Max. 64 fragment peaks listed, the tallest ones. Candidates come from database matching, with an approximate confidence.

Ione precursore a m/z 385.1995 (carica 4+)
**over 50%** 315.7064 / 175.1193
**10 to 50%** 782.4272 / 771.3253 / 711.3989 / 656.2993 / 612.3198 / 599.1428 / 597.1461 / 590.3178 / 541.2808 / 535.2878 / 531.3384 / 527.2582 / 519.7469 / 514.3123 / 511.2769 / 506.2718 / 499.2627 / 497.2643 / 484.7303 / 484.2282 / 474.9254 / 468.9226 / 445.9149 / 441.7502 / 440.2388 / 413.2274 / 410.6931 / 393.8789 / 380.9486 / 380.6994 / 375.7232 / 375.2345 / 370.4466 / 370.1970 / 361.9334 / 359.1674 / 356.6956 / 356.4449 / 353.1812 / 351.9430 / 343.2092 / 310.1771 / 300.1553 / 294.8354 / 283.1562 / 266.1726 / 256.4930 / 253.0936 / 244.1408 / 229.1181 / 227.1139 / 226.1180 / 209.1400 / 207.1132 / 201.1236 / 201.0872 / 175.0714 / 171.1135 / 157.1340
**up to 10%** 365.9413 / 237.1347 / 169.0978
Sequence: DSRPAEDHVSIRR
P(correct): 0.99
Modified residues: none; Chemical formula: C62H104N24O22; Bond coverage: 9 of 12; Taxon: Ruegeria pomeroyi; Measured neutral mass: 1536.769 Da
Annotation: 175.1193 [y1]; 531.3384 [y4]; 266.1726 [y4(2+)]; 315.7064 [y5(2+)]; 256.4930 [y6(3+)]; 441.7502 [y7(2+)]; 294.8354 [y7(3+)]; 506.2718 [y8(2+)]; 590.3178 [y10(2+)]; 393.8789 [y10(3+)]; 445.9149 [y11(3+)]; 474.9254 [y12(3+)]; 356.4449 [y12(4+)]; 359.1674 [b3]; 527.2582 [b5]; 656.2993 [b6]; 771.3253 [b7]; 514.3123 [y4-17]; 375.2345 [y6-18(2+)]; 375.7232 [y6-17(2+)]; 497.2643 [y8-18(2+)]; 175.0714 [a2]; 499.2627 [a5]; 380.6994 [precursor-18(4+)]; 380.9486 [precursor-17(4+)]; 169.0978 [internal PA]; 201.0872 [internal AE]; 201.1236 [internal SI]; 209.1400 [internal HV-28]; 237.1347 [internal HV]; 244.1408 [internal SR]; 253.0936 [internal DH]; 356.6956 [y12(4+) M+1]

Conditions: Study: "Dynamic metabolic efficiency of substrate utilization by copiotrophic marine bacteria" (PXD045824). Species listed for the study: Alteromonas macleodii and Ruegeria pomeroyi DSS-3. The sample: strain: DSS-3; material: cells; medium: acetate. The enzyme used for digestion was trypsin. Measured on Orbitrap Fusion.